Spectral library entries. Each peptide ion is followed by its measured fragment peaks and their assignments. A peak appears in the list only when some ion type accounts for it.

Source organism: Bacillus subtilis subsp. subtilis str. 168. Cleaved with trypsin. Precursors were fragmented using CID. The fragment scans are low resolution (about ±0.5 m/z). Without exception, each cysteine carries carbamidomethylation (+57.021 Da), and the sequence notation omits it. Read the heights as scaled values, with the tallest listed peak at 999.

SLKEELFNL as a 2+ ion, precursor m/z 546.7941
173.20 65 a2
201.07 117 b2
228.25 39 y2-H2O
246.16 266 y2
329.26 88 b3
376.23 71 y3-NH3
393.23 303 y3
394.26 46 y3 M+1
481.54 999 b8 2+
506.40 216 y4
538.15 673 precursor-H2O 2+
587.36 245 b5
588.47 77 b5 M+1
682.46 41 b6-H2O
700.48 536 b6
701.49 145 b6 M+1
764.50 124 y6
829.57 34 b7-H2O
847.58 892 b7
848.59 251 b7 M+1
892.59 356 y7
893.59 165 y7 M+1
961.61 266 b8
Match confidence: 99%

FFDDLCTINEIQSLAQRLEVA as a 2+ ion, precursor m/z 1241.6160
587.38 132 y5
697.45 161 y6-H2O
715.47 335 y6
786.57 611 y7
787.56 204 y7 M+1
798.26 156 b6
881.44 137 b7-H2O
899.72 223 y8
986.53 579 y9
987.71 237 y9 M+1
994.67 168 b8-H2O
1012.60 144 b8
1097.76 113 y10-NH3
1114.77 557 y10
1115.72 246 y10 M+1
1147.53 364 b19 2+
1197.47 999 b20 2+
1227.85 291 y11
1228.84 112 y11 M+1
1350.79 169 b11-H2O
1356.95 271 y12
1368.69 282 b11
1470.92 698 y13
1471.87 369 y13 M+1
1496.74 308 b12
1497.88 210 b12 M+1
1584.03 143 y14
1679.05 144 b14-H2O
1685.06 335 y15
1686.04 226 y15 M+1
1696.73 155 b14
1845.13 198 y16
1896.03 157 b16
Match confidence: 99%

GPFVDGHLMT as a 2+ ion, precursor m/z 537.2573
251.09 33 y2
302.13 109 b3
373.25 130 a4
401.21 95 b4
477.82 384 b9 2+
501.38 35 y4
516.19 95 b5
528.38 999 precursor-H2O 2+
558.31 80 y5
655.39 74 y6-H2O
673.41 405 y6
674.42 38 y6 M+1
710.48 63 b7
754.48 42 y7-H2O
772.46 232 y7
773.49 42 y7 M+1
823.52 149 b8
824.59 45 b8 M+1
919.49 138 y8
954.58 341 b9
955.54 77 b9 M+1
Match confidence: 99%